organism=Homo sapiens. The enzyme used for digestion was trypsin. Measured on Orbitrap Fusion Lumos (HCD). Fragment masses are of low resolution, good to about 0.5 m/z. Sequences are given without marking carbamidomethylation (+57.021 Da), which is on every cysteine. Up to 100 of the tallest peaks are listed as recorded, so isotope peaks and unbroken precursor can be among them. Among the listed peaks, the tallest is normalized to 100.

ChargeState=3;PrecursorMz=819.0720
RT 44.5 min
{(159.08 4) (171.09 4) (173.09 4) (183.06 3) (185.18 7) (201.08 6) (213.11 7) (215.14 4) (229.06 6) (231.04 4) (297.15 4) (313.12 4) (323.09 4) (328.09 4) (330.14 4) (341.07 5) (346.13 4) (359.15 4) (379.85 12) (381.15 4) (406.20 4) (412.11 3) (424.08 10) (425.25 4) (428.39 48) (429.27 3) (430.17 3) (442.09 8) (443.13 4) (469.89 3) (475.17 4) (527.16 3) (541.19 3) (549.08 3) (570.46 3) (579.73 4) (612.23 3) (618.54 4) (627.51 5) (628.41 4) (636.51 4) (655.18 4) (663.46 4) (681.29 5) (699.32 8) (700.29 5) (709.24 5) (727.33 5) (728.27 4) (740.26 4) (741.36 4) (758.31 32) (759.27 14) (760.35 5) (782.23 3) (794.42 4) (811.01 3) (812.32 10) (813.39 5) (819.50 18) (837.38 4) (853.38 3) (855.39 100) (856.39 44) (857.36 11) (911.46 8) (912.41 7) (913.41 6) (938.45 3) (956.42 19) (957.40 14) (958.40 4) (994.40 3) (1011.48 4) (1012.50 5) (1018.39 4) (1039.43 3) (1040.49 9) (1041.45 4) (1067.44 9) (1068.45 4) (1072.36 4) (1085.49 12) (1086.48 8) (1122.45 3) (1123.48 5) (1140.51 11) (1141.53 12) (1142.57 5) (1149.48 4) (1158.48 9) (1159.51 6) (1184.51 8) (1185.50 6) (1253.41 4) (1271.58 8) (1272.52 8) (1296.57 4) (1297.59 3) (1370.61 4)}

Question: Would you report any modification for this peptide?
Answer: No, nothing to report.

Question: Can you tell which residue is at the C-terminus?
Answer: Lysine (K).

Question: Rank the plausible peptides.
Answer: EAGTTPAKDWTLVETPPGEEQAK
Certainty: confident
Also possible: -

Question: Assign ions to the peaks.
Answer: 346.13 [y3 +QAK]; 475.17 [y4 +E]; 758.31 [y7 +PGE]; 379.85 [y7^2+]; 855.39 [y8 +P]; 428.39 [y8^2+]; 956.42 [y9 +T]; 1085.49 [y10 +E]; 1184.51 [y11 +V]; 359.15 [b4]; 1158.48 [b11]; 579.73 [b11^2+]; 1271.58 [b12 +L]; 1370.61 [b13 +V]; 837.38 [y8-H2O]; 938.45 [y9-H2O]; 1067.44 [y10-H2O]; 183.06 [b2-H2O]; 341.07 [b4-H2O]; 853.38 [b9-H2O]; 1039.43 [b10-H2O]; 1140.51 [b11-H2O]; 1141.53 [b11-NH3]; 173.09 [a2]; 159.08 [W immonium]; 759.27 [y7 13C]; 856.39 [y8 13C]; 957.40 [y9 13C]; 1086.48 [y10 13C]; 1142.57 [b11-NH3 13C]; 1159.51 [b11 13C]; 1185.50 [y11 13C]; 1272.52 [b12 13C]

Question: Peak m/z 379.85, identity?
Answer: The annotation at m/z 379.85 is y7^2+, which stands for the last 7 residues (PGEEQAK), charge 2+.

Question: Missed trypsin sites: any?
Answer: 1 (after K8).